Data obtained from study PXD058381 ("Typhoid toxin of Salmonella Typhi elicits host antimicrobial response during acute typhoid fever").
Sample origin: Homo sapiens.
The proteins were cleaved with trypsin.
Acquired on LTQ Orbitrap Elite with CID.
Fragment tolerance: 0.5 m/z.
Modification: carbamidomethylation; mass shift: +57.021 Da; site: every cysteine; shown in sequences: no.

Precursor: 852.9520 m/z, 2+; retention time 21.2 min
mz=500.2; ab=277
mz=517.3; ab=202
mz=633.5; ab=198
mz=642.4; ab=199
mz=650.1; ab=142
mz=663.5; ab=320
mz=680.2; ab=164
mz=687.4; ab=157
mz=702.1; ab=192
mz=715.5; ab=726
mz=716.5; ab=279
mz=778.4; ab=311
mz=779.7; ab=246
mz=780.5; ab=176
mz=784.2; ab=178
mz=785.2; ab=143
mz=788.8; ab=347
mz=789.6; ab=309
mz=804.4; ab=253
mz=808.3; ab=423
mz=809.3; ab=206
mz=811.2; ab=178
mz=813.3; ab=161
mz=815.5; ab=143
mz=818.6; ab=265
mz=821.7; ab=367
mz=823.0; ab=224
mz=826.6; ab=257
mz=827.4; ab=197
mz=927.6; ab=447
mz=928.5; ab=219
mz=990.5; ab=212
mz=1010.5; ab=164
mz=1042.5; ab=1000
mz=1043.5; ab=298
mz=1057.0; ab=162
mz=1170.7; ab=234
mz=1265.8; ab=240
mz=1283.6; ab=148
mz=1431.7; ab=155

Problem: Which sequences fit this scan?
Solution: {"RTASTPTPDDKLFQK": "99%"}

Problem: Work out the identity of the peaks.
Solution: 663.5 y5 | 778.4 y6 | 990.5 y8 | 517.3 b5 | 715.5 b7 | 927.6 b9 | 1042.5 b10 | 1170.7 b11 | 1283.6 b12 | 642.4 b12^2+ | 500.2 b5-17 | 1265.8 b12-18 | 687.4 a7 | 716.5 b7 isotope | 928.5 b9 isotope | 1043.5 b10 isotope